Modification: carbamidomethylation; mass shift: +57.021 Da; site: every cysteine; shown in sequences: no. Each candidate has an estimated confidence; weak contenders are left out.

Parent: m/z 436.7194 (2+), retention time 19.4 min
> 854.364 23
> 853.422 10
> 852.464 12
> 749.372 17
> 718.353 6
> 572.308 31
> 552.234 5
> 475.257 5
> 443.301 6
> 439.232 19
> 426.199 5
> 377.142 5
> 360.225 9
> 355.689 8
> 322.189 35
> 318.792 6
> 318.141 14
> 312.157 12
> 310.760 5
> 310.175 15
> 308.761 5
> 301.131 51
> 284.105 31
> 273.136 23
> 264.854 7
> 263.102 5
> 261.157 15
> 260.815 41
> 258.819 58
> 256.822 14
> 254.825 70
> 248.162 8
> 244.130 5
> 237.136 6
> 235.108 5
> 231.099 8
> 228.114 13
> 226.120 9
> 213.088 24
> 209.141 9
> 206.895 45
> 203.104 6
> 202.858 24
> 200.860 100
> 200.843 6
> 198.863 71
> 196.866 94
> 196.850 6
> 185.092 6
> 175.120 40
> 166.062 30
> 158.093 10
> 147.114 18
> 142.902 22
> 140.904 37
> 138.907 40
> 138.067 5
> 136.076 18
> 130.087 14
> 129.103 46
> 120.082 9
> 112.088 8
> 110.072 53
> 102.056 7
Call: YHPDVNK
Chance of being right: 99%
Also possible: none close
Explained intensity: 21%
Bonds covered: 5 of 6
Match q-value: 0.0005
Identified fragments: immonium H at 110.07; y1-H2O at 129.10; y1-NH3 at 130.09; immonium Y at 136.08; y1 at 147.11; y2-NH3 at 244.13; y2 at 261.16; a2 at 273.14; b2 at 301.13; y3 at 360.23; y4 at 475.26; y5 at 572.31

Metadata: Source species: Candida albicans. Sample details: material: isolated mitochondria; extract: FASP trypsin digest. Digestion: trypsin. MS instrument: LTQ Orbitrap Elite | fragmentation: HCD.